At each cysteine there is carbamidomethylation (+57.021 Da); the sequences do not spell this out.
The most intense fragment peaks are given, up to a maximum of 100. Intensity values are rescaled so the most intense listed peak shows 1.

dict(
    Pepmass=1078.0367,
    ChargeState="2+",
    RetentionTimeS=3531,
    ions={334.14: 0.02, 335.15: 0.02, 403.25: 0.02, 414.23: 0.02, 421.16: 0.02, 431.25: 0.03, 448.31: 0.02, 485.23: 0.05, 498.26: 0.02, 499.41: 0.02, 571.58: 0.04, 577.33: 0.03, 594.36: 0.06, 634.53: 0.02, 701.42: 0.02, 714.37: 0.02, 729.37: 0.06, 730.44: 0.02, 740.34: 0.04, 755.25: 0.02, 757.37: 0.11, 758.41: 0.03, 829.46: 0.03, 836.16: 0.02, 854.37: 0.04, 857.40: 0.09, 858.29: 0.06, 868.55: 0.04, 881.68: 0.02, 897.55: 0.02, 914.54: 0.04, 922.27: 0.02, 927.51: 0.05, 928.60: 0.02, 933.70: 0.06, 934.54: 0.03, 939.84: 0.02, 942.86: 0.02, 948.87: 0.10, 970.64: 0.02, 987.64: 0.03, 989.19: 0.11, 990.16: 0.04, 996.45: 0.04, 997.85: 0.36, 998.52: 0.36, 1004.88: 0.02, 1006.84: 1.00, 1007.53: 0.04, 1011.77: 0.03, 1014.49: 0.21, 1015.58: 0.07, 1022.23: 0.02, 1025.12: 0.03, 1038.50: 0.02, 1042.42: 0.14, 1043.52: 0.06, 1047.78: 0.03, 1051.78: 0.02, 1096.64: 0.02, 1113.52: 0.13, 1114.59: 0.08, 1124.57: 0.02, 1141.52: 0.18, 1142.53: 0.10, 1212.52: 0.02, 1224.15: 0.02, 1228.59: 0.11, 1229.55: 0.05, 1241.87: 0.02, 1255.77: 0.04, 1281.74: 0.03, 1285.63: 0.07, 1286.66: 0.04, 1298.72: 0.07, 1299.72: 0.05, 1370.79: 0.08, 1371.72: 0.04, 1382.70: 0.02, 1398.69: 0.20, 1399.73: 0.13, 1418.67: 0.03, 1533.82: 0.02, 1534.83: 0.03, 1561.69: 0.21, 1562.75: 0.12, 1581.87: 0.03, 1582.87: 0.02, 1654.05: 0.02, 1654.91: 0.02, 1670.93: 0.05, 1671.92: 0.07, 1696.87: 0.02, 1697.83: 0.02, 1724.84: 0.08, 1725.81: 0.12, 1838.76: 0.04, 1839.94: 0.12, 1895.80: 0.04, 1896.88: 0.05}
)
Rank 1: [Formyl]-DQGRPFQGQVSGLYYNGLK
Confidence: 85%
Not ruled out: something unlisted, probability 15%
Modified residues: formylation on the N-terminus | Chemical formula: C96H143N27O30 | Calculated mass: 2154.0494 Da | Precursor error: +4.4 ppm | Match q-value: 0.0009 | Observed mass: 2154.059 Da | Order taken from the database: Q2-R4, P5-F6, G8-Q9, L18-K19
Peak labels:
414.23: y4-NH3
431.25: y4
485.23: b4
577.33: y5-NH3
594.36: y5
729.37: b6
730.44: b6 iso1
740.34: y6-NH3
757.37: y6
758.41: y6 iso1
829.46: a7
857.40: b7
858.29: b7 iso1
927.51: y8
928.60: y8 iso1
996.45: y9-H2O
997.85: y18-H2O(2+)
1006.84: y18(2+)
1014.49: y9
1015.58: y9 iso1
1042.42: b9
1043.52: b9 iso1
1113.52: y10
1114.59: y10 iso1
1124.57: b10-NH3
1141.52: b10
1142.53: b10 iso1
1228.59: b11
1229.55: b11 iso1
1285.63: b12
1286.66: b12 iso1
1298.72: y12
1299.72: y12 iso1
1398.69: b13
1399.73: b13 iso1
1561.69: b14
1562.75: b14 iso1
1670.93: y15
1671.92: y15 iso1
1724.84: b15
1838.76: b16
1895.80: b17
1896.88: b17 iso1

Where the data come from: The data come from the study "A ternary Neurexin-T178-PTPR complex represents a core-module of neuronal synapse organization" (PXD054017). Species listed for the study: Mus musculus and Rattus norvegicus. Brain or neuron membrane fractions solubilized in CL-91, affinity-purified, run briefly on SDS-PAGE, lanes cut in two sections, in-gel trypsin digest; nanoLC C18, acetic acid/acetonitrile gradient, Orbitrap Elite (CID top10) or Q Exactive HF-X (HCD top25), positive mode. Conditions of this sample: material: brain membrane fraction; treatment: affinity purification with anti-NRX1-3; method: Orbitrap Elite, CID top10. Enzymatic digestion was performed using trypsin. Fragmentation was done with CID. Fragment m/z values are accurate only to about 0.5.